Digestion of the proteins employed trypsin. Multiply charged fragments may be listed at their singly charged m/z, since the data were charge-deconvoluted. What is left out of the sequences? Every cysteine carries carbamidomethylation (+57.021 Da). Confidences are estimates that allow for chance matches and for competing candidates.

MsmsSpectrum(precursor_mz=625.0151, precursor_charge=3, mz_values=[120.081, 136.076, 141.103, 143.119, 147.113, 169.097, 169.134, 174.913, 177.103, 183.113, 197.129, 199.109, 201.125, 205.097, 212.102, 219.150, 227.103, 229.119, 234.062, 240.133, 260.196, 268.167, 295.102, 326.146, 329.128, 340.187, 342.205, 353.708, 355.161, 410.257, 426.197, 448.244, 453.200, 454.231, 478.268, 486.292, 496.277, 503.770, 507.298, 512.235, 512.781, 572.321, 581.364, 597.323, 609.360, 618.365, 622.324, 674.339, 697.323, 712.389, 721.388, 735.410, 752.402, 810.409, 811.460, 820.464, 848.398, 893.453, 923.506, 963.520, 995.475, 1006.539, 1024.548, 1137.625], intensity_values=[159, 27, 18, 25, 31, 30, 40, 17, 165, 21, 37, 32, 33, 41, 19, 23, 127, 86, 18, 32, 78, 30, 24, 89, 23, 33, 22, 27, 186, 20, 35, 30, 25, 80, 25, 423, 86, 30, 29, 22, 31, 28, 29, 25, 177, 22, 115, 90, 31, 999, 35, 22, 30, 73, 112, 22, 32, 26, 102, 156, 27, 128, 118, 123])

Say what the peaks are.
y1 +K = 147.113; y2 +L = 260.196; y4 +PE = 486.292; y6 +PE = 712.389; y7 +V = 811.460; b2 +ID = 229.119; b3 +L = 342.205; b6 +PVA = 609.360; b10 = 963.520; y5-H2O = 597.323; a2 = 201.125; a6 = 581.364; int. AP-CO = 141.103; int. AP = 169.097; int. PV-CO = 169.134; int. PV = 197.129; int. PE-CO = 199.109; int. PE = 227.103; int. APA = 240.133; int. PVA = 268.167; int. PEL = 340.187; int. PAAD = 355.161; int. PEPE = 453.200; int. PAADV = 454.231

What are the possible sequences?
1. IDLPVAPAADVVPEPELK, 0.99

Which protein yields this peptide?
Neurofilament heavy polypeptide-like (LOC113499990, A0A7E5W7G3, Trichoplusia ni), residues 183 to 200.